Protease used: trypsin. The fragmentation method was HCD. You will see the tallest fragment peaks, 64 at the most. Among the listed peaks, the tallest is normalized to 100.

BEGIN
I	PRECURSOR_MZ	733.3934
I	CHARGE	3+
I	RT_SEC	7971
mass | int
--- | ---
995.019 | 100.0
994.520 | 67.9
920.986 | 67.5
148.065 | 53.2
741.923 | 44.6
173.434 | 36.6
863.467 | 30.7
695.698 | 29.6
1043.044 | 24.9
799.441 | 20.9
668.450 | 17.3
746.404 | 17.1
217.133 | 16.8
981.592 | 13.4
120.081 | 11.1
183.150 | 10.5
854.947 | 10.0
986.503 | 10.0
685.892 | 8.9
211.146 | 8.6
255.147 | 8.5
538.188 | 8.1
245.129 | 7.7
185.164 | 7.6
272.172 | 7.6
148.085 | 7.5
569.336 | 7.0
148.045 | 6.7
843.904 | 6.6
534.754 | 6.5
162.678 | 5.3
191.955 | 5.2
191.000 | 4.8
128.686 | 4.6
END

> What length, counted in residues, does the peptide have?
The peptide is 19 residues long.

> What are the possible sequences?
{"LPFDQDLMTRPTDLALVPR": "near certain"}

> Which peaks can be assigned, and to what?
272.17 (y_2+), 668.45 (y_6+), 981.59 (y_9+), 569.34 (y_10++), 741.92 (y_13++), 799.44 (y_14++), 863.47 (y_15++), 920.99 (y_16++), 994.52 (y_17++), 1043.04 (y_18++), 695.70 (y_18+++), 211.15 (b_2+), 255.15 (y_2-NH3+), 854.95 (y_15-NH3++), 183.15 (a_2+), 217.13 (internal-PF-CO), 245.13 (internal-PF), 120.08 (imm(F)), 995.02 (y_17++ iso1)